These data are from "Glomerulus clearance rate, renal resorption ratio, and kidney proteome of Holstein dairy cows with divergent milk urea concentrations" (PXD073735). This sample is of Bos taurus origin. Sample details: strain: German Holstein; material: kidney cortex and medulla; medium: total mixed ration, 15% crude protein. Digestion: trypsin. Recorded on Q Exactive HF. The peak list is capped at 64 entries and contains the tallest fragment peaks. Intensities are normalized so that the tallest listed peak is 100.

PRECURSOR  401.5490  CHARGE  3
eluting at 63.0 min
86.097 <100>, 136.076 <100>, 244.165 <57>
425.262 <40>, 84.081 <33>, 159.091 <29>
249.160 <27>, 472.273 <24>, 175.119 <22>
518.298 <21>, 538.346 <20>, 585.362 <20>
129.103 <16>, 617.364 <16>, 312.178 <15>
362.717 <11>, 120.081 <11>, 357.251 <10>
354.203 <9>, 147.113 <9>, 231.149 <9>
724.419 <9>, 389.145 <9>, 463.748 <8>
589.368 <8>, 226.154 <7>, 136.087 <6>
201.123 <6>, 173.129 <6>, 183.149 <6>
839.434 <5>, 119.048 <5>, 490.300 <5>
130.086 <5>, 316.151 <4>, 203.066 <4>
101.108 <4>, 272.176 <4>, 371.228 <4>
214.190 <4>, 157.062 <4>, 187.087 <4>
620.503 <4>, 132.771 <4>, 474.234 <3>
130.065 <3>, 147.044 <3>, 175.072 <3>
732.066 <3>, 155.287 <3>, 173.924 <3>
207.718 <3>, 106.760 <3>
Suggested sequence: YLSDWILHR (almost certain, 99%)
Modifications: none
Molecular formula: C57H83N15O14
Precursor mass error: +0.6 ppm
Bond coverage: 6 of 8
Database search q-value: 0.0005
Source protein: Dimethylglycine dehydrogenase (DMGDH, F1MDJ6)
Location: 410-418
Protein's organism: Bos taurus
Residues the ladder does not order: Y1-L2, S3-D4
Peak annotations:
175.119 y1+
312.178 y2+
425.262 y3+
538.346 y4+
724.419 y5+
362.717 y5++
463.748 y7++
354.203 y5-NH3++
249.160 a2+
173.129 LS-CO internal
175.072 SD-CO internal
201.123 LS internal
203.066 SD internal
316.151 LSD internal
389.145 SDW internal
86.097 L/I immonium
136.076 Y immonium
159.091 W immonium
Further peaks fit a co-eluting peptide: KIEFVLDLPK (3+), giving y1+ 147.113, y2+ 244.165, y3+ 357.251, b3+ 371.228, y4+ 472.273, b4+ 518.298, y5+ 585.362, b5+ 617.364